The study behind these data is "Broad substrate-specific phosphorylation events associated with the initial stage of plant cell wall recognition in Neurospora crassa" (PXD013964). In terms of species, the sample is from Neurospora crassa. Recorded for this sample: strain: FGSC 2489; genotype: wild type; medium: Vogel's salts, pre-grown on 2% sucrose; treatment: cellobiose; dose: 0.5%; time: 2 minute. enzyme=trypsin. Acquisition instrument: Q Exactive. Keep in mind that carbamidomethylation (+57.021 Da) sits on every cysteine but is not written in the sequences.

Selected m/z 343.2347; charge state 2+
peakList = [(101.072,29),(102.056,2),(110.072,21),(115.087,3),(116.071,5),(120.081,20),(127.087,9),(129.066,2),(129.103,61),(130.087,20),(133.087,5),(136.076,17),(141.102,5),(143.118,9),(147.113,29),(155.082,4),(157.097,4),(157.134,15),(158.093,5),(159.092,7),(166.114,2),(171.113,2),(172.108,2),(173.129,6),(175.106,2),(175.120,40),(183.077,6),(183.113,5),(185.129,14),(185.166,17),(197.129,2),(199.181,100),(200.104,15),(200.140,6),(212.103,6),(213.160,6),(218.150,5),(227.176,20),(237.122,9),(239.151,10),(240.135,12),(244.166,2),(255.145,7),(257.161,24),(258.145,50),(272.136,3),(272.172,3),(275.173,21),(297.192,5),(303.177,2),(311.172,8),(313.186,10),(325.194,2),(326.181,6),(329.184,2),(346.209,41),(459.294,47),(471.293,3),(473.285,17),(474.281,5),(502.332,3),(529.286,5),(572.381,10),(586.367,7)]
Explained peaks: 147.113 -> y1+ +K | 275.173 -> y3+ +AG | 346.209 -> y4+ +A | 459.294 -> y5+ +L | 572.381 -> y6+ +L | 227.176 -> b2+ +LL | 129.103 -> y1-H2O+ | 130.087 -> y1-NH3+ | 257.161 -> y3-H2O+ | 258.145 -> y3-NH3+ | 329.184 -> y4-NH3+ | 199.181 -> a2+ | 101.072 -> internal AG-CO | 129.066 -> internal AG | 157.134 -> internal LA-CO | 185.129 -> internal LA | 200.104 -> internal AAG | 313.186 -> internal LAAG
Best hit: LLLAAGK
Conf.: 45%
Next best: LIVAAAK - 45%; IIAGIAK - 5%
Another sequence also explains some of the peaks.
Precursor neutral mass: 684.455 Da